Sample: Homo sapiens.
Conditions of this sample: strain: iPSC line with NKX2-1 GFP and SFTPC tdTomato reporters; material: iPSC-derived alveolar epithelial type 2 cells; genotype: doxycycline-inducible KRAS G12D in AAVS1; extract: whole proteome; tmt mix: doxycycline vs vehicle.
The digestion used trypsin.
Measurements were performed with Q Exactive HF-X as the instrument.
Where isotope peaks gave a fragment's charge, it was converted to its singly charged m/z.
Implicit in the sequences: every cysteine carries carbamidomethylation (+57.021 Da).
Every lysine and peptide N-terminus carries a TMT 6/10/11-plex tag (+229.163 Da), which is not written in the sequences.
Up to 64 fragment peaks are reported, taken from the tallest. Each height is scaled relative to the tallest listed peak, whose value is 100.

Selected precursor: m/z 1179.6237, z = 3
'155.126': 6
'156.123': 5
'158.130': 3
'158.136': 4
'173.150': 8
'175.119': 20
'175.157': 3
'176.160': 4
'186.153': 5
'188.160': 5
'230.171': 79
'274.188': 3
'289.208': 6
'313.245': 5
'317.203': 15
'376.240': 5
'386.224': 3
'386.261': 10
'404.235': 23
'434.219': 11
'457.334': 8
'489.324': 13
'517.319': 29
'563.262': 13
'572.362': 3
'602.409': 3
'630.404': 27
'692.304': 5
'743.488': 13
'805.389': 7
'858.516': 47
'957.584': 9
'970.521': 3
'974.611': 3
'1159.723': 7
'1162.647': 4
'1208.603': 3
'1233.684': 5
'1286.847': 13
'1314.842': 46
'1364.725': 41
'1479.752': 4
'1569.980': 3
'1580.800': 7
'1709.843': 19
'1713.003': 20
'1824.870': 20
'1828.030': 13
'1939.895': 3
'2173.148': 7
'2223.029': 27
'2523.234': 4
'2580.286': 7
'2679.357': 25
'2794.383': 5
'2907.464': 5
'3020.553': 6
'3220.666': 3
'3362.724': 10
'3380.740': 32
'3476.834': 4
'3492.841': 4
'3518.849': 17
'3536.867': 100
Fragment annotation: y(1) +R (175.119), y(2) +V (274.188), y(3) +C (434.219), y(4) +E (563.262), y(5) +E (692.304), y(6) +L (805.389), y(7) +K (1162.647), y(8) +A (1233.684), y(9) +M (1364.725), y(10) +D (1479.752), y(11) +T (1580.800), y(12) +E (1709.843), y(13) +D (1824.870), y(14) +D (1939.895), y(16) +PW (2223.029), y(17) +K (2580.286), y(18) +V (2679.357), y(19) +D (2794.383), y(20) +L (2907.464), y(21) +L (3020.553), y(23) +SI (3220.666), b(1) +S (317.203), b(2) +S (404.235), b(3) +I (517.319), b(4) +L (630.404), b(5) +L (743.488), b(6) +D (858.516), b(7) +V (957.584), b(8) +K (1314.842), b(11) +PWD (1713.003), b(12) +D (1828.030), b(15) +ETD (2173.148), b(23) (3362.724), b(2)-H2O (386.224), b(13)-NH3++ (970.521), a(1) (289.208), a(2) (376.240), a(3) (489.324), a(4) (602.409), a(8) (1286.847), prec (3536.867), internal-VK (457.334), internal-DVK (572.362), tag ion (230.171)
Proposed sequence: SSILLDVKPWDDETDMAKLEECVR 99%
Mods: only the fixed ones
Precursor mass error: -0.5 ppm
Share of listed intensity explained: 84%
Cleavages seen: 22 of 23
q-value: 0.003
Precursor neutral mass: 3535.849 Da